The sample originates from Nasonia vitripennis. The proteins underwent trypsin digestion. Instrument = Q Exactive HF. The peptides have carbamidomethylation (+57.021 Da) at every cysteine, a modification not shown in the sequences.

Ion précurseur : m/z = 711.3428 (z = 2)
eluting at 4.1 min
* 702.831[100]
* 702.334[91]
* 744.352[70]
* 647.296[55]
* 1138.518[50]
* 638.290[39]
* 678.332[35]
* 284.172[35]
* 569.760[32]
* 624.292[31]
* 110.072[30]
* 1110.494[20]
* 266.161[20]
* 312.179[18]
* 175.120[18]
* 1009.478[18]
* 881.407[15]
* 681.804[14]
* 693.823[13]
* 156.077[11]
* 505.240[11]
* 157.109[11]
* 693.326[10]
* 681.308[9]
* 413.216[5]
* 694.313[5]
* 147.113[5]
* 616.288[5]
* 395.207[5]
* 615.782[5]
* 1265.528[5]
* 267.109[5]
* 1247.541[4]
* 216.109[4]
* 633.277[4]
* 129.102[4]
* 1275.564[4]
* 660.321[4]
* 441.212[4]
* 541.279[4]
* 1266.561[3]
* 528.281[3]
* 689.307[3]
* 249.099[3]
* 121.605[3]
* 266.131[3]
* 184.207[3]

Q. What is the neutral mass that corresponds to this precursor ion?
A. Take the m/z, subtract 1.00728, multiply what remains by 2, and you get 1420.671 Da.

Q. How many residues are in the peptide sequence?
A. 11 residues in total.

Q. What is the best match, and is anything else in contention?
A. RIEETDHQEHK - 0.99

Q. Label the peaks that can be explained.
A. 110.072 (Imm-H), 129.102 (y1-H2O), 147.113 (y1), 249.099 (EH-H2O internal), 266.161 (y2-H2O), 267.109 (EH internal), 284.172 (y2), 395.207 (y3-H2O), 413.216 (y3), 441.212 (b7²⁺), 505.240 (b8²⁺), 528.281 (b4), 541.279 (y4), 569.760 (b9²⁺), 624.292 (y10-H2O²⁺), 638.290 (b10²⁺), 660.321 (y5-H2O), 678.332 (y5), 702.334 (prec-H2O²⁺), 702.831 (prec-NH3²⁺), 744.352 (b6), 881.407 (b7), 1009.478 (b8), 1138.518 (b9), 1247.541 (y10-H2O), 1275.564 (b10)

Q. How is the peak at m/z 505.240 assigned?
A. m/z 505.240 = b8²⁺; the first 8 residues (RIEETDHQ), charge 2+.

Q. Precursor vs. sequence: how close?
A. Calculated m/z: 711.3420; error: +1.1 ppm.

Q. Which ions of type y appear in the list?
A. y1, y2, y3, y4 and y5.

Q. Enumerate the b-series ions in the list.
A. b4, b6, b7, b8, b9 and b10.